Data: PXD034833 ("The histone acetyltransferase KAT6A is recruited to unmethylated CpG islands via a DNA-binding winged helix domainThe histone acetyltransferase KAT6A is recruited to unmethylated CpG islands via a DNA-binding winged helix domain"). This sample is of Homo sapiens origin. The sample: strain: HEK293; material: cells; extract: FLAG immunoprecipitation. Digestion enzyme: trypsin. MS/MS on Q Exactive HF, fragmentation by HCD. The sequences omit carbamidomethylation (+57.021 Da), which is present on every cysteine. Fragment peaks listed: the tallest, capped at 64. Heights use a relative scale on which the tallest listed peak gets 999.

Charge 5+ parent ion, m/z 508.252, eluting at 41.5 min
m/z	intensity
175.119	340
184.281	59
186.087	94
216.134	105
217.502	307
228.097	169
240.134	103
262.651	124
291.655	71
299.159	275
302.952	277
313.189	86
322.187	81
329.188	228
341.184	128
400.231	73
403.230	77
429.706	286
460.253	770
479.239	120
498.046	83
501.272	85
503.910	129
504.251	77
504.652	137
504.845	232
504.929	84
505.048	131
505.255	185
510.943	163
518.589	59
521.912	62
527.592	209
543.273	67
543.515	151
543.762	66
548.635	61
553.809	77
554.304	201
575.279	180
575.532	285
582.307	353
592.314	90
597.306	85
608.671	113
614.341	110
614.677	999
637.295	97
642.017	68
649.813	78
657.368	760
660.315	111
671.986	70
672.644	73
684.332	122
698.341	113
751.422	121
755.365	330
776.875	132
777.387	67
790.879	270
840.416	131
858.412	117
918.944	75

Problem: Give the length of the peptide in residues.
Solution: A total of 22 residues.

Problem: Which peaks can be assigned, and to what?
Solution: {"460.253": "y4+", "175.119": "y1+", "755.365": "b12++", "429.706": "y8++", "299.159": "y5++", "790.879": "b13++", "504.845": "p-NH3^5", "527.592": "b13+++", "504.652": "p-H2O^5", "505.048": "p-NH3^5 M+1", "840.416": "b14++", "503.910": "b12+++", "262.651": "b4++", "479.239": "y9++", "858.412": "y8+", "698.341": "b11++", "240.134": "b2+", "597.306": "y5+", "403.230": "y3+", "918.944": "b16-NH3++", "671.986": "y18+++", "777.387": "y14-H2O++"}

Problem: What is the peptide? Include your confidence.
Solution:
* [Gln->pyro-Glu]-QKQRPSEERICNAVSSSHGLDR [0.99]